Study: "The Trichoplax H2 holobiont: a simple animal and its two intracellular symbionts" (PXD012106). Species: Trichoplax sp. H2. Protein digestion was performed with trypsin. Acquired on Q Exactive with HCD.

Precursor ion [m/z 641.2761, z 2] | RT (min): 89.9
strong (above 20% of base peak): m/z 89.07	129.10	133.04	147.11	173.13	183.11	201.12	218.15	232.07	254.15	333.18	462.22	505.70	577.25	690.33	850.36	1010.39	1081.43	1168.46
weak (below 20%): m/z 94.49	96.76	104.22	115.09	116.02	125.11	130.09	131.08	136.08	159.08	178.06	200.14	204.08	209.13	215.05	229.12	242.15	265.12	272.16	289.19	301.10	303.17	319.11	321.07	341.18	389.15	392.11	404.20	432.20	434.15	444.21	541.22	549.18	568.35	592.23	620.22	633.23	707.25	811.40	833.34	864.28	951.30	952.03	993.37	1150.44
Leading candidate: ISAC[+57.0215]C[+57.0215]LDEDAK
Conf.: secure, 99%
Close rivals: -
Formula: C50H84N14O21S2
Monoisotopic mass: 1280.5377 Da
Error: -0.0 ppm
Bonds covered: 10 of 10
Protein match: Lethal giant larvae homologue 2 domain-containing protein (TRIADDRAFT_31093, B3S8G3)
Residues: 100-110
Measured neutral mass: 1280.538 Da
Residues whose order the peaks leave open: none
Identified fragments: 850.36 (y7), 173.13 (a2), 183.11 (b2-H2O), 201.12 (b2), 218.15 (y2), 1081.43 (y9), 133.04 (imm C(cam)), 1168.46 (y10), 1010.39 (y8), 254.15 (b3-H2O), 505.70 (y8(2+)), 577.25 (y5), 232.07 (internal AC[+57.0215]), 462.22 (y4), 147.11 (y1), 129.10 (y1-H2O), 690.33 (y6), 333.18 (y3), 130.09 (y1-NH3), 131.08 (internal SA-CO), 321.07 (internal C[+57.0215]C[+57.0215]), 159.08 (internal SA), 229.12 (internal LD), 993.37 (y8-NH3), 204.08 (internal AC[+57.0215]-CO), 319.11 (internal SAC[+57.0215]), 434.15 (internal C[+57.0215]C[+57.0215]L), 444.21 (y4-H2O), 200.14 (y2-H2O), 833.34 (y7-NH3), 301.10 (internal SAC[+57.0215]-H2O), 1150.44 (y10-H2O), 541.22 (y9(2+)), 549.18 (internal C[+57.0215]C[+57.0215]LD), 389.15 (internal C[+57.0215]LD), 592.23 (b5), 272.16 (b3), 392.11 (internal AC[+57.0215]C[+57.0215])